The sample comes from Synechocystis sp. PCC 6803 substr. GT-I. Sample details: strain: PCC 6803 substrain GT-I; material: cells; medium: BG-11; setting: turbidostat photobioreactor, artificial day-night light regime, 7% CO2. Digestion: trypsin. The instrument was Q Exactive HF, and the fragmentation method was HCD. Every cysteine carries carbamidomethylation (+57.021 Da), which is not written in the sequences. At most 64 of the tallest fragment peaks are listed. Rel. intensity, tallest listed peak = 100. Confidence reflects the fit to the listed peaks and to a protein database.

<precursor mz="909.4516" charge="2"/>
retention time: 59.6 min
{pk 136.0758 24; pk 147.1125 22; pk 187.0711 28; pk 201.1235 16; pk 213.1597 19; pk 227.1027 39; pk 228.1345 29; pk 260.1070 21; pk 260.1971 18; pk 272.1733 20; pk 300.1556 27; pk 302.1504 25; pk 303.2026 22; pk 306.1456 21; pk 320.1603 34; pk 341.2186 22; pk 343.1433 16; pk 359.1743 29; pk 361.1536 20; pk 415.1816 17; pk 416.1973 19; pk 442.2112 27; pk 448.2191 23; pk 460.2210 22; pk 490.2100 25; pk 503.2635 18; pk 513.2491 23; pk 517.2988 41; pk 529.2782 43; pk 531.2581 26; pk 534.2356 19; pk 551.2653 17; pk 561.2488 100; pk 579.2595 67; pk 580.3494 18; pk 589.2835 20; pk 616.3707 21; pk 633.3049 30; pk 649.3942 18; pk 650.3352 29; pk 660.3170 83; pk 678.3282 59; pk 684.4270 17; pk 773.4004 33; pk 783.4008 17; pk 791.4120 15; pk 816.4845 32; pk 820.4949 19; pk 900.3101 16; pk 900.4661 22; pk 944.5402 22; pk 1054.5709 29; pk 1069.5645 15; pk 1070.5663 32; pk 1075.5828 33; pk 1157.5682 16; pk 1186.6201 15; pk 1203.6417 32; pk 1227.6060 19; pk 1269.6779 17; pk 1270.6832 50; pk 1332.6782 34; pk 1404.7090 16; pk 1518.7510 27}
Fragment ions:
- 147.1125: y1 +K
- 260.1971: y2 +L
- 517.2988: y4 +EQ
- 616.3707: y5 +V
- 816.4845: y7 +SL
- 944.5402: y8 +Q
- 1075.5828: y9 +M
- 1203.6417: y10 +Q
- 1332.6782: y11 +E
- 1518.7510: y13 +N[Deamidated]A
- 187.0711: b2 +DA
- 300.1556: b3 +I
- 415.1816: b4 +N[Deamidated]
- 1186.6201: y10-17
- 460.2210: int(MQSL)
Peptide: DAIN[Deamidated]AEQMQSLVEQLK
Confidence in the match: confident
Modified residues: deamidation on N4
Calculated mass: 1816.8877 Da
Error: +0.5 ppm
Share of listed intensity explained: 22%
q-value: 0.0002
Measured neutral mass: 1816.889 Da
Residues the ladder does not order: D1-A2, S10-L11, E13-Q14